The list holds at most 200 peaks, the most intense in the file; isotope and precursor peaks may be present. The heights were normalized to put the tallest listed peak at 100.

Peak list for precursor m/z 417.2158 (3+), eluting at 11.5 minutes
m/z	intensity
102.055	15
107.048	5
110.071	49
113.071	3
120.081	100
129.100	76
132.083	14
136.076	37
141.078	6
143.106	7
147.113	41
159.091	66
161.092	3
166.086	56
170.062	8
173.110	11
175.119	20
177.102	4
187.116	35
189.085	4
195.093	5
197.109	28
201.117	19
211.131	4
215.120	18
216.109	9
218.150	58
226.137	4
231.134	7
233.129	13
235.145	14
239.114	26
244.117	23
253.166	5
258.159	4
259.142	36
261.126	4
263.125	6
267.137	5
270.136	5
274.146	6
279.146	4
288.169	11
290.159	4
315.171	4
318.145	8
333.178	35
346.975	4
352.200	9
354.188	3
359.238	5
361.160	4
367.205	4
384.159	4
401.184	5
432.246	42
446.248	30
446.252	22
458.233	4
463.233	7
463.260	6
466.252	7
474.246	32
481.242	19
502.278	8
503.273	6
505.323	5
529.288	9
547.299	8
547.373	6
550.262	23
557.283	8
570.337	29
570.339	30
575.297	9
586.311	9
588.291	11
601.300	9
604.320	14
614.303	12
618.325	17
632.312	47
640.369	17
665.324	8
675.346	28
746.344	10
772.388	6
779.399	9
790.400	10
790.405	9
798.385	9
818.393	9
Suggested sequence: GRPYTGWVDAK (0.99)
Modifications: none | Elemental formula: C57H84N16O16 | Theoretical neutral mass: 1248.6251 Da | Share of listed intensity explained: 35% | Cleavages seen: 7 of 10 | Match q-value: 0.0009 | Order taken from the database: G1-Y4
Interpreted peaks: 159.091: immonium W, 218.150: y2, 632.312: b6, 432.246: y4, 147.113: y1, 136.076: immonium Y, 333.178: y3, 474.246: b4, 675.346: y6, 446.252: a4, 618.325: y5, 604.320: a6, 614.303: b6-H2O, 588.291: y10-NH3++, 790.400: a7, 818.393: b7, 575.297: b5, 601.300: y5-NH3, 547.299: a5, 557.283: b5-H2O, 401.184: b7-NH3++, 279.146: b5-H2O++

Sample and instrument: Digestion: trypsin.